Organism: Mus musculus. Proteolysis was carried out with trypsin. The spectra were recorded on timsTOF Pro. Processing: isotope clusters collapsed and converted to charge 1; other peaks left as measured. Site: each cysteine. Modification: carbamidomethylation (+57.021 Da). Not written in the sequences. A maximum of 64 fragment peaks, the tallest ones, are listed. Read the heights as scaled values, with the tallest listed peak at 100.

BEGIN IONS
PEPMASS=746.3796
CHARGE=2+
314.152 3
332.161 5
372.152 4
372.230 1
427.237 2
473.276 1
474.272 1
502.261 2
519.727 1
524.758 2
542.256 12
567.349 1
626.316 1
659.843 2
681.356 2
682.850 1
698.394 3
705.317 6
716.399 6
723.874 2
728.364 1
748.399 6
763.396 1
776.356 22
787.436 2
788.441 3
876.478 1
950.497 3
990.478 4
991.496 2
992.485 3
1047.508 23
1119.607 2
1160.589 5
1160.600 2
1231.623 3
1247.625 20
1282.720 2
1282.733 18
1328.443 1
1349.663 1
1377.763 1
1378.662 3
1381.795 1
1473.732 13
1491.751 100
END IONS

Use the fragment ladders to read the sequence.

A precursor at m/z 746.3796 with charge 2+ means a neutral mass of 1490.745 Da.

We read the y series from the C-terminus, starting from water plus a proton (19.018):
y? 372.152: +353.134 = unidentified residues
y? 542.256: +170.104 = possibly A + V, or G + L/I (order not shown)
y? 705.317: +163.061 = Y
y? 776.356: +71.039 = A
y? 990.478: +214.122 = possibly L/I + T (order not shown)
y? 1047.508: +57.030 = G
y? 1160.589: +113.081 = L/I
y? 1247.625: +87.036 = S
y? 1378.662: +131.037 = M
From the final y ion to the whole peptide (MH+): 113.09 = L/I

Reading the b ions from the N-terminus, with a proton (1.007) as the start:
b? 332.161: +331.154 = unidentified residues
b? 502.261: +170.100 = possibly A + V, or G + L/I (order not shown)
b? 716.399: +214.138 = possibly L/I + T (order not shown)
b? 787.436: +71.037 = A
b? 950.497: +163.061 = Y

Putting the steps together: LMSLG(214.138 Da)AY(170.104 Da)(353.134 Da). This is not a full sequence. I and L are not distinguished.

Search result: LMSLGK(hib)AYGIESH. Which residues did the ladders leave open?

- K(hib): calculated 214.132, observed 214.138
- GI: calculated 170.106, observed 170.104
- ESH: calculated 353.134, observed 353.134
Calculated mass 1490.744 Da; observed 1490.745 Da.

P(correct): 90%
Ions assigned: 314.15 [b3-18]; 332.16 [b3]; 372.15 [y3]; 427.24 [b4-18]; 474.27 [a5]; 502.26 [b5]; 542.26 [y5]; 659.84 [b12-18(2+)]; 698.39 [b6-18]; 705.32 [y6]; 716.40 [b6]; 776.36 [y7]; 787.44 [b7]; 950.50 [b8]; 990.48 [y8]; 1047.51 [y9]; 1160.59 [y10]; 1231.62 [b11-18]; 1247.63 [y11]; 1378.66 [y12]; 1491.75 [precursor]